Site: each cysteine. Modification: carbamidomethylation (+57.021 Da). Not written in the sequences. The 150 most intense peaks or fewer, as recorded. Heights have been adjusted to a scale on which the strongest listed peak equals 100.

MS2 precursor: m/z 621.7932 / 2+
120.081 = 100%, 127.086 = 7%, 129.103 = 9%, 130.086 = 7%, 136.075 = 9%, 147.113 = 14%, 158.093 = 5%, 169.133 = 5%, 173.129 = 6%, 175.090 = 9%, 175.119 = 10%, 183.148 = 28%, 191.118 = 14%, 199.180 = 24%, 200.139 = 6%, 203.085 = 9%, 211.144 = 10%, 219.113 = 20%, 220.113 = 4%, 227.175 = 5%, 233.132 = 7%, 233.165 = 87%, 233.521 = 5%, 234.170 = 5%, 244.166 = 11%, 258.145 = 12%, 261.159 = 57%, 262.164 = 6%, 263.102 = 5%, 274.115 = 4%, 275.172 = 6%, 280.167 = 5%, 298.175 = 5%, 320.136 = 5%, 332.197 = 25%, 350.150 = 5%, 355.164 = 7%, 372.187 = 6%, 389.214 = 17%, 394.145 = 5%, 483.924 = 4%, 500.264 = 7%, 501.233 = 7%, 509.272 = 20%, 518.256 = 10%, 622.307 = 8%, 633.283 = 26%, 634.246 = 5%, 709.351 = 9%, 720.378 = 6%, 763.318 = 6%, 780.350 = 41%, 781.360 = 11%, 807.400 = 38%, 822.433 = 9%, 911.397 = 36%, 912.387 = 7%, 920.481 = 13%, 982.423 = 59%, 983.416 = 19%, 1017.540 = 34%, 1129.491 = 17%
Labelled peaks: 147.11 -> y1 +K, 275.17 -> y2 +Q, 389.21 -> y3 +N, 518.26 -> y4 +E, 633.28 -> y5 +D, 780.35 -> y6 +F, 911.40 -> y7 +M, 982.42 -> y8 +A, 1129.49 -> y9 +F, 261.16 -> b2 +IF, 332.20 -> b3 +A, 129.10 -> y1-H2O, 130.09 -> y1-NH3, 258.15 -> y2-NH3, 372.19 -> y3-NH3, 501.23 -> y4-NH3, 763.32 -> y6-NH3, 233.17 -> a2, 175.09 -> internal AM-CO, 191.12 -> internal FA-CO, 203.09 -> internal AM, 219.11 -> internal FA, 263.10 -> internal FD, 350.15 -> internal FAM, 394.15 -> internal MFD, 120.08 -> imm F, 234.17 -> a2 isotope, 262.16 -> b2 isotope, 781.36 -> y6 isotope
Peptide: IFAMFDENQK - 99%
Formula: C56H83N13O17S
Explained intensity: 65%
Backbone bonds with an ion: 9 of 9
Peptide ends: one end was not made by the enzyme
Stretches of unproven order: none

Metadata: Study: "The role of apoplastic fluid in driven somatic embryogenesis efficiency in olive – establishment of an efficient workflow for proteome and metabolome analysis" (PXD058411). Material from Olea europaea subsp. europaea was analysed. Sample details: strain: cultivar Galega vulgar, embryogenic line; material: conditioned culture medium (secretome). Proteins were proteolysed with trypsin. Measurements were performed with Orbitrap Exploris 240 as the instrument.